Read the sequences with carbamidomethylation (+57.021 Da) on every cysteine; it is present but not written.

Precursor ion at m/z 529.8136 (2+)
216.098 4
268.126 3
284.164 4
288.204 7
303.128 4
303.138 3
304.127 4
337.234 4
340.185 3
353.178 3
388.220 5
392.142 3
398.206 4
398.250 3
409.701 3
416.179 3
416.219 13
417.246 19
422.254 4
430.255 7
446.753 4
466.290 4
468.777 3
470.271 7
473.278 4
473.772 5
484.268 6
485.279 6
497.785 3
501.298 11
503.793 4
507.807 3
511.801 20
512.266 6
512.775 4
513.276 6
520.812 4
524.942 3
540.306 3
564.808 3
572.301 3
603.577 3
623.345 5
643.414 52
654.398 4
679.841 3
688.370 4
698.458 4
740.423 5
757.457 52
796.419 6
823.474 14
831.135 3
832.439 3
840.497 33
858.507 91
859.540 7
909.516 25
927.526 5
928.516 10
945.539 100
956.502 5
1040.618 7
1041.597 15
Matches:
1) ISTNILELR	99%
Modified residues: none; Formula: C46H83N13O15; Share of listed intensity explained: 62%; Species: Bos taurus; Neutral mass: 1057.613 Da
Peak assignments: y2 +LR = 288.204, y3 +E = 417.246, y5 +IL = 643.414, y6 +N = 757.457, y7 +T = 858.507, y8 +S = 945.539, y8++ = 473.278, b4 = 416.219, y6-NH3 = 740.423, y7-H2O = 840.497, y8-H2O = 927.526, y8-NH3 = 928.516, b3-H2O = 284.164, b4-H2O = 398.206, b5-NH3 = 512.266, a4 = 388.220, prec-H2O++ = 520.812, int TN = 216.098

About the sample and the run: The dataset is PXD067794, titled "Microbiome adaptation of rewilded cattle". Sample: Bos taurus. The sample: material: feces; setting: rewilded free-ranging herd, forest and coastal foraging; extract: microbial cell protein, in-gel tryptic digest. Digestion: trypsin. Instrument of acquisition: timsTOF Pro.